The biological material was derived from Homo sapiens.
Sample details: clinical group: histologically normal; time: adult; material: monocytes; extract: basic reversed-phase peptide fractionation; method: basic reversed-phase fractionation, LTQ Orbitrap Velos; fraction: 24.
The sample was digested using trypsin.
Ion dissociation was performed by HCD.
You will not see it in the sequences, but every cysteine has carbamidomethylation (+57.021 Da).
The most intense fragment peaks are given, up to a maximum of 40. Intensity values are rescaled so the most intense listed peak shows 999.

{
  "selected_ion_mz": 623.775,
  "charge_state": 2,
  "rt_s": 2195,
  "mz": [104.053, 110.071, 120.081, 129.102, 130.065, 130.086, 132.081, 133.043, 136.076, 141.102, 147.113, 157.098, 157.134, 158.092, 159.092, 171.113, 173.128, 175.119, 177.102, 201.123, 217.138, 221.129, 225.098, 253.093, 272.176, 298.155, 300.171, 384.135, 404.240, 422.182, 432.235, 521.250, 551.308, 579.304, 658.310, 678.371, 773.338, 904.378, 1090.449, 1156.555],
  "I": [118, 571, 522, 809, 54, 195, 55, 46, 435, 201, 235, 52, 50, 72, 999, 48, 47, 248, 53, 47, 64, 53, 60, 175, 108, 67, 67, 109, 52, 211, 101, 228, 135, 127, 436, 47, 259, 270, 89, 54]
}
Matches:
1. [+43.0058]-IWMDHVSCR, probability 99%
Mods: carbamylation on the N-terminus | Matched intensity: 63%
Peak annotations: 104.05 -> imm. M, 110.07 -> imm. H, 129.10 -> a1, 133.04 -> imm. C(cam), 157.10 -> b1, 158.09 -> y1-NH3, 159.09 -> imm. W, 175.12 -> y1, 225.10 -> int. DH-CO, 253.09 -> int. DH, 384.14 -> int. MDH, 422.18 -> y3, 521.25 -> y4, 658.31 -> y5, 773.34 -> y6, 904.38 -> y7, 1090.45 -> y8